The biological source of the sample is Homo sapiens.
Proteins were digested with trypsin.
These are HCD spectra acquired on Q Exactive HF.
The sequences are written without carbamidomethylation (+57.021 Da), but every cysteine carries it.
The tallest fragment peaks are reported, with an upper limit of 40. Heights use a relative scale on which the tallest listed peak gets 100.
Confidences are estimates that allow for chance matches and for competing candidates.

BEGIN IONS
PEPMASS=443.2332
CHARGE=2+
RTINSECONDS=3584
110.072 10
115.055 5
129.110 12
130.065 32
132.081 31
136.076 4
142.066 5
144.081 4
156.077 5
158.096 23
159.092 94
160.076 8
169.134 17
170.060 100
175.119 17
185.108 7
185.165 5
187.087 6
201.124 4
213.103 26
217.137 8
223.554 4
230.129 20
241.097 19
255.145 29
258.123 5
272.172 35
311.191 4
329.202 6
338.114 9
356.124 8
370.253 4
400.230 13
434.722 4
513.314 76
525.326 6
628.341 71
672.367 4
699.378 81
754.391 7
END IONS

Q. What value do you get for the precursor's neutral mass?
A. That works out to 884.452 Da: (m/z − 1.00728) × 2.

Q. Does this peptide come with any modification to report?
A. Modifications to report: none.

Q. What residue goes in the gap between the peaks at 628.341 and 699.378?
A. They sit 71.037 apart, and that matches alanine (A) (residue mass 71.037).

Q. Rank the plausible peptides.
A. WAPLENR
Confidence in the match: good, 95%

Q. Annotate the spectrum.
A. 159.092: Imm-W; 699.378: y6; 628.341: y5; 230.129: a2; 175.119: y1; 258.123: b2; 434.722: precursor-NH3^2

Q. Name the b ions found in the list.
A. b2.

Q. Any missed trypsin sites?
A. Zero missed sites.

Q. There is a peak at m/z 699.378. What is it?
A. The peak at m/z 699.378 comes from y6, that is, the last 6 residues (APLENR), charge 1+.